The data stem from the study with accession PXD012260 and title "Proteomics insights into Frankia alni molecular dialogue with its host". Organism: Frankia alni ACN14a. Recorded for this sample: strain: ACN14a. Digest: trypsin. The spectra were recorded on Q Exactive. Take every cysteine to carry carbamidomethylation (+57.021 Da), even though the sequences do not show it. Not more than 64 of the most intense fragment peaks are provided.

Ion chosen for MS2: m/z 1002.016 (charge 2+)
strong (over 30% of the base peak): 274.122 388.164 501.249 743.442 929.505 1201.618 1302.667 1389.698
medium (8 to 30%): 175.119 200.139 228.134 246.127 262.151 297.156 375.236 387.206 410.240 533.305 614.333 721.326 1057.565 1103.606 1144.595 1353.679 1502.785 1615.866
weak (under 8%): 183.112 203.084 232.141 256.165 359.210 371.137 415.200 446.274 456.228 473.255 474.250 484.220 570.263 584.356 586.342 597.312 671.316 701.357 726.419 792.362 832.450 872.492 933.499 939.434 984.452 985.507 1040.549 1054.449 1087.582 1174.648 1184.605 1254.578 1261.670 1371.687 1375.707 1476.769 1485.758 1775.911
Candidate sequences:
1. NICLISTGSQGEPLSALSR: 0.99
Modified residues: only the fixed ones | Calculated mass: 2002.0153 Da | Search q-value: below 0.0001 | Source protein: Ribonuclease J (rnj, Q0RDU7) | Protein positions: 302-320 | Organism: Frankia alni | Measured neutral mass: 2002.017 Da | Order taken from the database: N1-I2, P13-L14
Annotated peaks: 1389.698: y(14), 388.164: b(3), 743.442: y(7), 1201.618: y(12), 501.249: b(4), 274.122: internal-IC, 1302.667: y(13), 929.505: y(9), 1502.785: y(15), 200.139: a(2), 228.134: b(2), 387.206: internal-ICL, 1144.595: y(11), 246.127: internal-IC-28, 614.333: b(5), 175.119: y(1), 533.305: y(5), 262.151: y(2), 1057.565: y(10), 1615.866: y(16), 375.236: y(3), 446.274: y(4), 1371.687: y(14)-18, 1775.911: y(17), 473.255: a(4), 872.492: y(8), 586.342: a(5), 597.312: b(5)-17, 484.220: b(4)-17, 1485.758: y(15)-17, 726.419: y(7)-17, 371.137: b(3)-17
Probably co-isolated: AALAAETNSAGLTGSITDALR/2 at m/z 1002.02, with 256.165: b(3), 832.450: y(8), 933.499: y(9), 1103.606: y(11), 1174.648: y(12), 1261.670: y(13), 1476.769: y(15)